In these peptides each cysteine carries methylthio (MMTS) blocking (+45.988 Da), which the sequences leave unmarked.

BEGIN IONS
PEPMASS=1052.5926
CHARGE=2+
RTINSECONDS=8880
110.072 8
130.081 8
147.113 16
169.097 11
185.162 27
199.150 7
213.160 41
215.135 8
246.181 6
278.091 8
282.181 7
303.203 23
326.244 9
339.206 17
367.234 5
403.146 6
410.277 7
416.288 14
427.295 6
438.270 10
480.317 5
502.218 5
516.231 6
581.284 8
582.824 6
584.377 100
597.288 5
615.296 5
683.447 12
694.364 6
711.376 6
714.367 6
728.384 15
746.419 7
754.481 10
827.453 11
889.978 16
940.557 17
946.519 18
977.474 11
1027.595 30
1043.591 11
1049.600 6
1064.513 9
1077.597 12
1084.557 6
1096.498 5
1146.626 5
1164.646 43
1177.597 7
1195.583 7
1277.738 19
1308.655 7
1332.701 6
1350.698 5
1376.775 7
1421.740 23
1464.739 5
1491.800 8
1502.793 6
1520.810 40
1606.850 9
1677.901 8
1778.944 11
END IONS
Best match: VIITADDVLHSWAVPALGVK (99%)
Formula: C98H158N24O27; Theoretical neutral mass: 2103.1728 Da; Mass error: -1.0 ppm; Bond coverage: 16 of 19; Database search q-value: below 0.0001; Residues the ladder does not order: V1-I2, L9-H10, P15-A16
Fragment matches: 110.072 Imm-H, 147.113 y1, 169.097 internal PA, 213.160 b2, 246.181 y2, 282.181 internal PAL, 303.203 y3, 326.244 b3, 403.146 internal TADD, 416.288 y4, 427.295 b4, 438.270 internal PALGV, 480.317 b5-18, 584.377 y6, 683.447 y7, 711.376 b13^2, 728.384 b7, 746.419 y14^2, 754.481 y8, 827.453 b8, 889.978 y17^2, 940.557 y9, 946.519 y18^2, 1027.595 y10, 1043.591 precursor-18^2, 1049.600 a10, 1077.597 b10, 1146.626 b11-18, 1277.738 y12, 1332.701 b12-18, 1350.698 b12, 1421.740 b13, 1502.793 b14-18, 1520.810 b14, 1606.850 y15, 1677.901 y16, 1778.944 y17
Probable second peptide in the scan: VVCQYSSLLSPMSVDAVMK/2 at m/z 1052.00, with 977.474 y9, 1064.513 y10, 1177.597 y11, 1464.739 y14

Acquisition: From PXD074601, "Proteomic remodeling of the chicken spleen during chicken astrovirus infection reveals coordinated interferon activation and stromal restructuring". The origin of the sample is Gallus gallus. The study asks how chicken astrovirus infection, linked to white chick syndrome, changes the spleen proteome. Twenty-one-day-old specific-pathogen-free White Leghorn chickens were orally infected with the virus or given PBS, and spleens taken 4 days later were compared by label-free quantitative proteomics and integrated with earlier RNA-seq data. Conditions of this sample: strain: specific-pathogen-free White Leghorn; material: spleen; time: 4 days post-infection. Proteins were digested with trypsin. The instrument used was Q Exactive.